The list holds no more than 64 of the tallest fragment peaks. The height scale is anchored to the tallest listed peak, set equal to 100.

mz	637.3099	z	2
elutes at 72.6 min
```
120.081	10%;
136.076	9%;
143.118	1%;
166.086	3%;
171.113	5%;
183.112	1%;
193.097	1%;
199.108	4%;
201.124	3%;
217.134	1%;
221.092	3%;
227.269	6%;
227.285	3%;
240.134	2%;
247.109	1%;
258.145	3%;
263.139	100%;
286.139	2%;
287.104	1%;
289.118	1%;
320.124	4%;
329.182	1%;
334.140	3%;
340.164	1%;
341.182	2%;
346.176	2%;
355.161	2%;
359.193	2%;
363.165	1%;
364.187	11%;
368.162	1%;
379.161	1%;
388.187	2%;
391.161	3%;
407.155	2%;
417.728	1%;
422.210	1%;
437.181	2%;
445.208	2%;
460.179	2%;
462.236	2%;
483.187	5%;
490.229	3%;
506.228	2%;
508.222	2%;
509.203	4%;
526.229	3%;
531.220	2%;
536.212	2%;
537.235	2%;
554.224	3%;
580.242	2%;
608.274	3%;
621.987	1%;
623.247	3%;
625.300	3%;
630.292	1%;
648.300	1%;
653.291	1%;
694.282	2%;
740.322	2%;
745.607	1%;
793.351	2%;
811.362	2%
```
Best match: YGFDAVSAVTPF (99%)
Molecular formula: C61H84N12O18 | Theoretical neutral mass: 1272.6027 Da | Mass error: +2.0 ppm | Share of listed intensity explained: 76% | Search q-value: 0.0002 | Termini: one end was not made by the enzyme | Stretches of unproven order: Y1-G2
Peak annotations: 120.081: imm(F), 136.076: imm(Y), 143.118: int(AV-CO), 166.086: y1, 171.113: int(AV), 183.112: int(VT-H2O), 193.097: a2, 199.108: int(TP), 201.124: int(VT), 221.092: b2, 240.134: int(AVS-H2O), 258.145: int(AVS), 263.139: y2, 286.139: int(DAV), 320.124: int(GFD), 329.182: int(AVSA), 334.140: int(FDA), 340.164: a3, 346.176: y3-H2O, 359.193: int(SAVT), 364.187: y3, 368.162: b3, 391.161: int(GFDA), 483.187: b4, 526.229: a5, 536.212: b5-H2O, 554.224: b5, 625.300: a6, 653.291: b6, 740.322: b7, 793.351: b8-H2O, 811.362: b8

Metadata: Digestion: trypsin. Ions fragmented via HCD.